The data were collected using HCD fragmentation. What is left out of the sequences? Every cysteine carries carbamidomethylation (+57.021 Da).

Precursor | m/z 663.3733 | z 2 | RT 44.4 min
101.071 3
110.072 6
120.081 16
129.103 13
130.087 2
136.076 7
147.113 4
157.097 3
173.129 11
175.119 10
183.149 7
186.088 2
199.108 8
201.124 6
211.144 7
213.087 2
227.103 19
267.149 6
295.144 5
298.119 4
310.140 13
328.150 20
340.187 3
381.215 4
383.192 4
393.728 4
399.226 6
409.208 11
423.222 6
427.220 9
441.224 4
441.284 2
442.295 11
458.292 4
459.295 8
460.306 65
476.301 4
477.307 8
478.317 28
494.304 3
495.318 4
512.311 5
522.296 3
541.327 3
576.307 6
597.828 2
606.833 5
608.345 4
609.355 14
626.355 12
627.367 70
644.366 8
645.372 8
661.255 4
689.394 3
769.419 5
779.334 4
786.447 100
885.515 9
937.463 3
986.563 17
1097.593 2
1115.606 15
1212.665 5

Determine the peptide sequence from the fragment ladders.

Precursor (2+) at m/z 663.3733: neutral mass 1324.732 Da.

Stepping through the y ions from the C-terminus, beginning from water plus a proton (19.018):
y1 175.119: +156.101 = R
y? 576.307: +401.188 = an unassigned stretch
y? 689.394: +113.087 = L/I
y? 786.447: +97.053 = P
y? 885.515: +99.068 = V
y? 986.563: +101.048 = T
y? 1115.606: +129.043 = E
y? 1212.665: +97.059 = P
Last y ion to MH+: 113.07 = L/I

The b ladder begins at 1.007 (a proton) and is read from the N-terminus:
b2 211.144: +210.137 = tentatively L/I + P, order unknown
b3 340.187: +129.043 = E

Combined: LPETVPL[401.188]R. These steps give only the mass of each gap. Leu and Ile weigh the same, so both are written L.

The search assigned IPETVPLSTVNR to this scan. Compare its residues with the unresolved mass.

STVN accounts for the 401.188 gap (calc. 401.191).
Calculated mass 1324.735 Da; observed 1324.732 Da.

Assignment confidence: very strong
Peaks accounted for:
- 175.119: y1
- 576.307: y5
- 689.394: y6
- 786.447: y7
- 393.728: y7^2
- 885.515: y8
- 986.563: y9
- 1115.606: y10
- 1212.665: y11
- 606.833: y11^2
- 211.144: b2
- 340.187: b3
- 769.419: y7-17
- 1097.593: y10-18
- 597.828: y11-18^2
- 423.222: b4-18
- 522.296: b5-18
- 183.149: a2
- 310.140: internal-PET-18
- 328.150: internal-PET
- 399.226: internal-PLST
- 427.220: internal-PETV